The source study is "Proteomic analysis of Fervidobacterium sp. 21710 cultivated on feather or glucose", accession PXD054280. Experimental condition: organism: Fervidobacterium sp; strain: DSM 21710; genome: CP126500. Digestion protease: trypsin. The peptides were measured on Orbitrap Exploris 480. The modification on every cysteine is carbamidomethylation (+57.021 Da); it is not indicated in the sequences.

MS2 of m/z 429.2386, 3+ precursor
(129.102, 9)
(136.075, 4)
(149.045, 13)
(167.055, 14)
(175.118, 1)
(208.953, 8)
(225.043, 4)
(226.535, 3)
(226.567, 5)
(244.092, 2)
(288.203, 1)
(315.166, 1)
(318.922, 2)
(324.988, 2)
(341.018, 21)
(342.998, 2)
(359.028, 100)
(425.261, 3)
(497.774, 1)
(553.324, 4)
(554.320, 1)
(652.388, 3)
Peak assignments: Y immonium = 136.08 | y1 = 175.12 | y2 = 288.20 | y3 = 425.26 | y9++ = 497.77 | y4 = 553.32 | y5 = 652.39
Matches: {"YKAGDVVQHLR": "90%"}
PTMs: none; Elemental formula: C57H92N18O16; Precursor error: +0.1 ppm; Order not fixed by the main ion series: Y1-K2, A3-V6